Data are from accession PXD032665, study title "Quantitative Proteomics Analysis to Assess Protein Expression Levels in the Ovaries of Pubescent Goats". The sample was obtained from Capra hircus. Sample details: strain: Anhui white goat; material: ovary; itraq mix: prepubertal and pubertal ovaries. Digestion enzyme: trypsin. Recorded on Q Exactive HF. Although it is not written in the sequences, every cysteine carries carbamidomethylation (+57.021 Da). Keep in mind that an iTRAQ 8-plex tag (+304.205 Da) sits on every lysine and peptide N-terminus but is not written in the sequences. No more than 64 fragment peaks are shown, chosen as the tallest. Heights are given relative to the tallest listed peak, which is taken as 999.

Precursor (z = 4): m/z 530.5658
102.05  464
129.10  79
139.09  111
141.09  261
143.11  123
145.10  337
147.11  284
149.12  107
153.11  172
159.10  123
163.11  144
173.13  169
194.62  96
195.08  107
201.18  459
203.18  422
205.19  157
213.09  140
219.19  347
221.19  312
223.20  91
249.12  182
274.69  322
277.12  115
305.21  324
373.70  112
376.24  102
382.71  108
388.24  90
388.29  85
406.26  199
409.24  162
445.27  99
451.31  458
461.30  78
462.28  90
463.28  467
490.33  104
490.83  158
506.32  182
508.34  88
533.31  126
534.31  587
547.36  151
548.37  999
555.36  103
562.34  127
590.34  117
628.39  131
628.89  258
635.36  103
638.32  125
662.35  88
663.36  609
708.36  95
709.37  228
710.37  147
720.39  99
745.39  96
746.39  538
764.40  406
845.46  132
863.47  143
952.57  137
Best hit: TGAETVFEKPK 99%
Modifications: only the fixed ones
Error: -5.3 ppm
Bond coverage: 10 of 10
From protein: Musculoskeletal embryonic nuclear protein 1 (MUSTN1, A0A452FFJ4)
Residues: 67-77
Organism: Capra hircus
Observed mass: 2118.234 Da
Order taken from the database: none
What each peak is:
102.05  464 = immonium E
129.10  79 = ?
139.09  111 = ?
141.09  261 = ?
143.11  123 = ?
145.10  337 = ?
147.11  284 = ?
149.12  107 = ?
153.11  172 = ?
159.10  123 = ?
163.11  144 = ?
173.13  169 = ?
194.62  96 = ?
195.08  107 = ?
201.18  459 = ?
203.18  422 = ?
205.19  157 = ?
213.09  140 = ?
219.19  347 = ?
221.19  312 = ?
223.20  91 = ?
249.12  182 = ?
274.69  322 = y2++
277.12  115 = int. FE
305.21  324 = whole tag
373.70  112 = ?
376.24  102 = ?
382.71  108 = ?
388.24  90 = ?
388.29  85 = ?
406.26  199 = b1
409.24  162 = ?
445.27  99 = b2-H2O
451.31  458 = y1
461.30  78 = ?
462.28  90 = ?
463.28  467 = b2
490.33  104 = ?
490.83  158 = y3++
506.32  182 = a3
508.34  88 = ?
533.31  126 = ?
534.31  587 = b3
547.36  151 = ?
548.37  999 = y2
555.36  103 = y4++
562.34  127 = int. EK
590.34  117 = ?
628.39  131 = ?
628.89  258 = y5++
635.36  103 = a4
638.32  125 = ?
662.35  88 = ?
663.36  609 = b4
708.36  95 = ?
709.37  228 = ?
710.37  147 = ?
720.39  99 = ?
745.39  96 = ?
746.39  538 = b5-H2O
764.40  406 = b5
845.46  132 = b6-H2O
863.47  143 = b6
952.57  137 = ?